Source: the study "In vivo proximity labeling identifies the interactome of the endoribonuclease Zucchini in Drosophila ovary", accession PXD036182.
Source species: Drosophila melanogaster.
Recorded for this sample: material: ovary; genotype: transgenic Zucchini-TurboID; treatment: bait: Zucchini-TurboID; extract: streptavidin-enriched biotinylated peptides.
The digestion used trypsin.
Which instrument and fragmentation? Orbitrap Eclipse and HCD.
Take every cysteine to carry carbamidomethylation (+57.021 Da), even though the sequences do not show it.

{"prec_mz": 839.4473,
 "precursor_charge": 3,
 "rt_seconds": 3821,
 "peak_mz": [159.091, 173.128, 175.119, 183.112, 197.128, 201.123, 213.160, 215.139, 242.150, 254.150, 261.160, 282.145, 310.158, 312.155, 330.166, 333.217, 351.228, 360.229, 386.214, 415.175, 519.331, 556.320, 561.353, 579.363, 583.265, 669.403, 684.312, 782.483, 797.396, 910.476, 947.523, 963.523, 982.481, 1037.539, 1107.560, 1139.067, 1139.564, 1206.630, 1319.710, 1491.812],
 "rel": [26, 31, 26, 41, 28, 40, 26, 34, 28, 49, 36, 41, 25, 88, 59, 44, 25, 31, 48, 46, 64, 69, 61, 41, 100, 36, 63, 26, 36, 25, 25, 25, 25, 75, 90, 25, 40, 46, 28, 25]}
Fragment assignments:
* 173.128 = a2
* 183.112 = b2-18
* 201.123 = b2
* 312.155 = b3-18
* 330.166 = b3
* 415.175 = y3
* 583.265 = y5
* 684.312 = y6
* 797.396 = y7
* 910.476 = y8
* 1037.539 = y19^2+
Peptide: LSEIGTSSTLRYAVQLLTPAHQM
Confidence: good, 90%
Mods: none | Precursor error: +3.8 ppm | Cleavages seen: 8 of 22 | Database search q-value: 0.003 | Source protein: RuvB-like helicase 1 (pont, Q9VH07) | Neutral mass: 2515.320 Da | Termini: one end was not made by the enzyme | Stretches of unproven order: L1-S2, G5-Q15, P19-A20, H21-M23